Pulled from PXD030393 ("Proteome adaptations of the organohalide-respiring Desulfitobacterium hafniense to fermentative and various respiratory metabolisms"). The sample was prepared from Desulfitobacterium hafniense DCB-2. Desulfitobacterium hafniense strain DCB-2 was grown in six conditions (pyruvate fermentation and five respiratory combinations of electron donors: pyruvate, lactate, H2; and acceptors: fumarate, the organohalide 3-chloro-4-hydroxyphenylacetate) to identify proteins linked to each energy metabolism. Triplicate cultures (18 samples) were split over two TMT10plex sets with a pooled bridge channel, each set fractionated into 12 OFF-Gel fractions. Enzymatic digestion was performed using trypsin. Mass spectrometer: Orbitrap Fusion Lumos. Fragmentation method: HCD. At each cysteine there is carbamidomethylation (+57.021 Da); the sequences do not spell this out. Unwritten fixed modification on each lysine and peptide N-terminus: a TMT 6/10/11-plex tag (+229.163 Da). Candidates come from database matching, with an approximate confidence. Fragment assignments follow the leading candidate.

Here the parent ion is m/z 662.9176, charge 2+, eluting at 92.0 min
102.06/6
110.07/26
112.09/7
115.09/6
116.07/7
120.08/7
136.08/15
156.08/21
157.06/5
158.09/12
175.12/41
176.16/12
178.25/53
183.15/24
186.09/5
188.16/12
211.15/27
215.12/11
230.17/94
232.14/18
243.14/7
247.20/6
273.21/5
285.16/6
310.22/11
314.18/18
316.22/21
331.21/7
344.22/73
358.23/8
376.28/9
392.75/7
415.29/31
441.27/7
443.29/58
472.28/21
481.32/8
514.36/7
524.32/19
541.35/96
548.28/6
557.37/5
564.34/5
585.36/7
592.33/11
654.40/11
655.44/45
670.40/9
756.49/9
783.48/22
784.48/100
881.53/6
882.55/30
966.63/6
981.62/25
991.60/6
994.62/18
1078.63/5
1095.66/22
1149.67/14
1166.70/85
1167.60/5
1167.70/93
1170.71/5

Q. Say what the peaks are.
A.
784.48: b5
541.35: y5
230.17: intact tag
344.22: b1
443.29: b2
655.44: b4
175.12: y1
415.29: a2
882.55: y8
211.15: internal-PL
981.62: y9
183.15: internal-PL-CO
783.48: y7
316.22: a1
524.32: y5-NH3
994.62: b7
232.14: y2
314.18: y3-NH3
158.09: y1-NH3
654.40: prec-NH3++
215.12: y2-NH3
310.22: internal-PLV
670.40: y6
756.49: a5
331.21: y3
243.14: internal-LE
514.36: a3
112.09: imm(R-NH3)
441.27: internal-VVLE
966.63: a7
102.06: imm(E)
881.53: b6

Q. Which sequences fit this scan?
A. NVVLEPLVGR, 99%